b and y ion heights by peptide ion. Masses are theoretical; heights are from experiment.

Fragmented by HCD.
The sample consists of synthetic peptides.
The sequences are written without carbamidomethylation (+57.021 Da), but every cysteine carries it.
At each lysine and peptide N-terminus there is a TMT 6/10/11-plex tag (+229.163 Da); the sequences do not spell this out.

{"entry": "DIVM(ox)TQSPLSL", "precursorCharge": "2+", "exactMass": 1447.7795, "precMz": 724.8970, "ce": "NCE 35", "m_z": [557.35, 1020.52, 704.39, 429.27, 933.49, 458.28, 805.43, 219.13, 345.20, 516.30, 132.10, 332.22, 991.51], "rel": [100, 66, 63, 60, 49, 45, 37, 34, 25, 13, 7, 6, 2], "annotation": ["b3", "b7", "b4", "y4", "b6", "b2", "b5", "y2", "b1", "y5", "y1", "y3", "y9"]}

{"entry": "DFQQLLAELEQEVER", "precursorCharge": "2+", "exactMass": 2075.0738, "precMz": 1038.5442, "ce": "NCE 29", "m_z": [974.55, 1102.54, 1174.63, 861.47, 1215.62, 620.32, 660.33, 1045.59, 175.12, 902.46, 345.20, 1456.76, 1416.76, 1901.97, 492.27, 748.38, 1031.50, 1328.71, 1731.89, 403.23, 1287.71], "rel": [100, 78, 73, 72, 65, 59, 58, 50, 48, 47, 46, 46, 45, 44, 43, 43, 23, 23, 22, 20, 18], "annotation": ["b6", "y9", "b8", "b5", "y10", "b3", "y5", "b7", "y1", "y7", "b1", "y12", "b10", "b14", "b2", "b4", "y8", "y11", "y14", "y3", "b9"]}

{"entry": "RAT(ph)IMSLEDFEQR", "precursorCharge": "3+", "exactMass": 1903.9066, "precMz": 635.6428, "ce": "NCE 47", "m_z": [303.18, 175.12, 579.29, 193.64, 694.32, 229.16, 823.36, 386.27, 319.66, 432.22, 1023.47, 457.31, 936.44, 1154.51, 606.31], "rel": [100, 92, 80, 77, 27, 20, 19, 17, 13, 13, 13, 8, 7, 5, 2], "annotation": ["y2", "y1", "y4", "b1²⁺", "y5", "b2²⁺", "y6", "b1", "b3²⁺", "y3", "y8", "b2", "y7", "y9", "b8²⁺"]}

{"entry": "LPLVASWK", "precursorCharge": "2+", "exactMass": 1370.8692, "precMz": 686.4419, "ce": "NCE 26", "m_z": [1029.63, 343.25, 515.32, 720.42, 649.39, 652.46, 376.28, 723.50, 819.49, 553.39, 562.36, 810.53, 440.31, 932.58, 996.61], "rel": [100, 95, 16, 15, 11, 11, 6, 6, 6, 5, 5, 3, 2, 2, 2], "annotation": ["y7", "b1", "y7²⁺", "y4", "y3", "b4", "y1", "b5", "y5", "b3", "y2", "b6", "b2", "y6", "b7"]}

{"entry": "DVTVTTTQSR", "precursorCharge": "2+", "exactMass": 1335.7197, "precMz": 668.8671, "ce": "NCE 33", "m_z": [345.20, 175.12, 444.27, 644.38, 992.54, 893.47, 545.31, 693.35, 745.43, 846.48, 792.42, 592.30, 262.15, 1162.62, 491.26, 1075.58, 390.21], "rel": [100, 45, 43, 43, 39, 36, 35, 29, 25, 15, 13, 9, 8, 8, 7, 7, 5], "annotation": ["b1", "y1", "b2", "b4", "y9", "y8", "b3", "y6", "b5", "b6", "y7", "y5", "y2", "b9", "y4", "b8", "y3"]}

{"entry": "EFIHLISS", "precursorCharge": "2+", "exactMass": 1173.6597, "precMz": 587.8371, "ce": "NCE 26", "m_z": [435.26, 378.72, 491.80, 535.32, 756.42, 619.37, 869.51, 193.08, 306.17, 506.28, 556.31, 419.25], "rel": [100, 92, 41, 24, 23, 19, 10, 3, 2, 2, 2, 1], "annotation": ["b5²⁺", "b4²⁺", "b6²⁺", "b7²⁺", "b4", "b3", "b5", "y2", "y3", "b2", "y5", "y4"]}

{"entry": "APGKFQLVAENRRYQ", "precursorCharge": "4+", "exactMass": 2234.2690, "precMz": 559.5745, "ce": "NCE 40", "m_z": [544.34, 406.77, 368.70, 480.31, 645.70, 301.21, 600.88, 650.41, 466.24, 685.93, 750.45, 455.28, 574.81, 638.84, 936.46, 147.08, 518.27, 590.69, 613.35, 712.38, 968.04, 311.67, 433.22, 468.74, 622.34, 736.38, 1035.53, 310.14, 594.34], "rel": [100, 97, 79, 53, 52, 47, 45, 14, 7, 7, 6, 5, 4, 4, 4, 3, 3, 3, 3, 3, 3, 2, 2, 2, 2, 2, 2, 1, 1], "annotation": ["b6²⁺", "b4²⁺", "y5²⁺", "b5²⁺", "y14³⁺", "b1", "b7²⁺", "b8²⁺", "y3", "b9²⁺", "b10²⁺", "b3", "y9²⁺", "y10²⁺", "y7", "y1", "y8²⁺", "b12³⁺", "y13³⁺", "y11²⁺", "y14²⁺", "y4²⁺", "y6²⁺", "y7²⁺", "y4", "y5", "y8", "y2", "y12³⁺"]}